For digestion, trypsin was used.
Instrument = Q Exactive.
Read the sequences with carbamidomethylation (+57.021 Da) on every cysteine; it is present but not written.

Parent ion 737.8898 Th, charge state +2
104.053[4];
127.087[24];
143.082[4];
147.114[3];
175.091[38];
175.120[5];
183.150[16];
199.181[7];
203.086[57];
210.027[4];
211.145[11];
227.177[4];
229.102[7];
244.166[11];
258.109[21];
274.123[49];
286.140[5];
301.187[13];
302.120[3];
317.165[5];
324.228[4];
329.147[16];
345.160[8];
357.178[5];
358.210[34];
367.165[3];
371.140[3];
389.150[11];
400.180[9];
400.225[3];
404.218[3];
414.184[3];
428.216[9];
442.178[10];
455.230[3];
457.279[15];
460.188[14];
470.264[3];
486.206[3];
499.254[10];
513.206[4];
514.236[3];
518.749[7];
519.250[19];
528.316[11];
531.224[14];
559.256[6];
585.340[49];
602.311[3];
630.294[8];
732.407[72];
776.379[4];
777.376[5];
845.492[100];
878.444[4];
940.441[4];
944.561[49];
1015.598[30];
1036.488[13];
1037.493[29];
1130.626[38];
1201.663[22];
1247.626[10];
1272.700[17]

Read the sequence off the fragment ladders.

The neutral mass is 1473.765 Da for the 2+ precursor at m/z 737.8898.

y ladder (C-terminus first), start = water + proton (19.018):
y1 147.114: +128.096 = K
y2 244.166: +97.052 = P
y3 301.187: +57.021 = G
y4 358.210: +57.023 = G
y5 457.279: +99.069 = V
y6 528.316: +71.037 = A
y7 585.340: +57.024 = G
y8 732.407: +147.067 = F
y9 845.492: +113.085 = L/I
y10 944.561: +99.069 = V
y11 1015.598: +71.037 = A
y12 1130.626: +115.028 = D
y13 1201.663: +71.037 = A
y14 1272.700: +71.037 = A
MH+ exceeds the last y ion by 202.07, corresponding to possibly A + M, or D + S (order not shown)

Reading from the N-terminal end, the b series starts at a proton (1.007):
b2 203.086: +202.079 = possibly A + M, or D + S, or T + T (order not shown)
b3 274.123: +71.037 = A
b4 345.160: +71.037 = A
b5 460.188: +115.028 = D
b6 531.224: +71.036 = A
b7 630.294: +99.070 = V

That gives [gap 202.079]AADAVLFGAVGGPK; these steps do not settle the rest. L stands for leucine or isoleucine, which have the same mass.

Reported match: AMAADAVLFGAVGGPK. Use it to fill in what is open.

AM weighs 202.078, for the gap of 202.079.
Its calculated mass is 1473.765 Da, and the precursor gives 1473.765.

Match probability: 0.99
What each peak is:
104.05 → imm M
143.08 → internal AA
147.11 → y1
175.09 → a2
203.09 → b2
244.17 → y2
258.11 → internal AAD
274.12 → b3
286.14 → internal DAV
301.19 → y3
317.17 → a4
329.15 → internal AADA
345.16 → b4
357.18 → internal ADAV
358.21 → y4
389.15 → internal MAAD
442.18 → b5-H2O
457.28 → y5
460.19 → b5
528.32 → y6
531.22 → b6
585.34 → y7
630.29 → b7
732.41 → y8
845.49 → y9
944.56 → y10
1015.60 → y11
1130.63 → y12
1201.66 → y13
1272.70 → y14